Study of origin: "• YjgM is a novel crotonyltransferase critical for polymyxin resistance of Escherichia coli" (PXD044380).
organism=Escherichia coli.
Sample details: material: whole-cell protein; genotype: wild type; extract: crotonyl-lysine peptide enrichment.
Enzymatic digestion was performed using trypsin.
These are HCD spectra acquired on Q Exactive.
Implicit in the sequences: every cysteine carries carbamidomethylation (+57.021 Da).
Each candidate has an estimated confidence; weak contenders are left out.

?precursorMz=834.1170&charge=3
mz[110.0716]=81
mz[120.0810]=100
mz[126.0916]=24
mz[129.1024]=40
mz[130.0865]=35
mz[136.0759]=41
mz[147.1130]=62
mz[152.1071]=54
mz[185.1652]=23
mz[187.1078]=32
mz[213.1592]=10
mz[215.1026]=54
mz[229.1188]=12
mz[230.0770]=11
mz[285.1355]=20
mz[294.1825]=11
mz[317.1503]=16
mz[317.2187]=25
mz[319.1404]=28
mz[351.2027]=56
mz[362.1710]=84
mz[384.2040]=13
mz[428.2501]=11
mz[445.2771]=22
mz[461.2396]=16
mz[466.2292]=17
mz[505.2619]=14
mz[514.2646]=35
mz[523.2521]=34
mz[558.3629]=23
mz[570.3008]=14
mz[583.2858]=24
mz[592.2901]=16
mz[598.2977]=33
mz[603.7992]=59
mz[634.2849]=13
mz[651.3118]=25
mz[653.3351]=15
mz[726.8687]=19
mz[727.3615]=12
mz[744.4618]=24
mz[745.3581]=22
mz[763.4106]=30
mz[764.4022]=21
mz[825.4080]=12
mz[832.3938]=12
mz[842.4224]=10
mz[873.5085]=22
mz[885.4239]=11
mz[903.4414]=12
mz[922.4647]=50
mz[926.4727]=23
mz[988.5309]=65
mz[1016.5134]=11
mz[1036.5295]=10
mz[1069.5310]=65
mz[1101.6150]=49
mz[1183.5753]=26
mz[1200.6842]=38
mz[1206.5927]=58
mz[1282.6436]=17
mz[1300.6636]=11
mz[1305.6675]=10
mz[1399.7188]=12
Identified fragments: 147.1130 = y1+ | 317.2187 = y3+ | 445.2771 = y4+ | 558.3629 = y5+ | 744.4618 = y7+ | 873.5085 = y8+ | 988.5309 = y9+ | 1101.6150 = y10+ | 1200.6842 = y11+ | 213.1592 = b2+ | 763.4106 = b7+ | 926.4727 = b8+ | 514.2646 = b9++ | 1300.6636 = b12+ | 1399.7188 = b13+ | 922.4647 = b17++ | 129.1024 = y1-H2O+ | 130.0865 = y1-NH3+ | 428.2501 = y4-NH3+ | 505.2619 = b9-H2O++ | 1183.5753 = b11-H2O+ | 592.2901 = b11-H2O++ | 1282.6436 = b12-H2O+ | 185.1652 = a2+ | 187.1078 = internal SV | 229.1188 = internal ID | 110.0716 = imm. H | 126.0916 = imm. K(ac)-NH3 | 136.0759 = imm. Y
Peptide call: IVHGGEK[+42.0106]YTSSVVIDESVIQGIK [0.90]
PTMs: acetylation on K7
Theoretical neutral mass: 2499.3221 Da
Precursor mass error: +2.8 ppm
Bonds covered: 14 of 22
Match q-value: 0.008
From protein: Acetate kinase (ackA, P0A6A5)
Observed mass: 2499.329 Da